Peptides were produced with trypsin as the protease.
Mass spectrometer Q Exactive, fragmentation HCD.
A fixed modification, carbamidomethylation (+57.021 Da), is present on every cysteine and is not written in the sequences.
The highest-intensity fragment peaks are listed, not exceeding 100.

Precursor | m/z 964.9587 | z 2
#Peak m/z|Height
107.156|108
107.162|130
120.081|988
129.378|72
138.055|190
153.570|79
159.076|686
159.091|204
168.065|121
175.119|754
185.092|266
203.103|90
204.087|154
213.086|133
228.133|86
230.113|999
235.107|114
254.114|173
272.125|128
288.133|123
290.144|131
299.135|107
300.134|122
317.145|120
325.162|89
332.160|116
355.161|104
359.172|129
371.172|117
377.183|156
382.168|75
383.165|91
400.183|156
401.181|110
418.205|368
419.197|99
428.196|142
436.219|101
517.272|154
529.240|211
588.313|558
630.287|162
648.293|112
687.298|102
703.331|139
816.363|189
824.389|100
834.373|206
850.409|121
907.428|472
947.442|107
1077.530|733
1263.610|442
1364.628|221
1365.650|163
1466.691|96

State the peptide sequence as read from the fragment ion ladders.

The uncharged mass of the precursor at m/z 964.9587 (2+) is 1927.903 Da.

y-ion series, C-terminus onward, starting at 19.018 (water plus a proton):
y1 175.119: +156.101 = R
y2 290.144: +115.025 = D
y3 418.205: +128.061 = Q
y4 517.272: +99.067 = V
y5 588.313: +71.041 = A
y6 703.331: +115.018 = D
y7 850.409: +147.078 = F
y8 907.428: +57.019 = G
y10 1077.530: +170.102 = a gap that fits A + V, or G + L/I (order open)
y11 1263.610: +186.080 = W
From the last y ion up to MH+: 665.30 = residues not identified by this step

Series: b; read from: N-terminus; start: a proton (1.007):
b2 159.076: +158.069 = a gap that fits A + S, or G + T (order open)
b3 230.113: +71.037 = A
b4 377.183: +147.070 = F

Given the precursor mass, the b ion at 377.183 and the y ion at 1263.610 break bonds that are 289.12 apart: residues not identified by this step

What the steps support is <158.069>AF<289.12>W<170.102>GFDAVQDR; they leave the rest open.

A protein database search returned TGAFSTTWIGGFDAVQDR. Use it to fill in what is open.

- TG: calculated 158.069, observed 158.069
- STT: calculated 289.127, observed 289.12
- IG: calculated 170.106, observed 170.102
The whole peptide comes to 1927.906 Da, against 1927.903 measured.

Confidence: very strong, 99%
Peak identities:
- b3, 230.113
- immonium F, 120.081
- y1, 175.119
- y10, 1077.530
- b2, 159.076
- y5, 588.313
- y8, 907.428
- y11, 1263.610
- y3, 418.205
- internal TT-18, 185.092
- b8-18, 834.373
- immonium W, 159.091
- b4, 377.183
- y4, 517.272
- y6, 703.331
- y2, 290.144
- b4-18, 359.172
- internal TW, 288.133
- y7, 850.409
- internal FS, 235.107
- b7-18, 648.293
- y3-17, 401.181
- internal TT, 203.103
- internal VQ, 228.133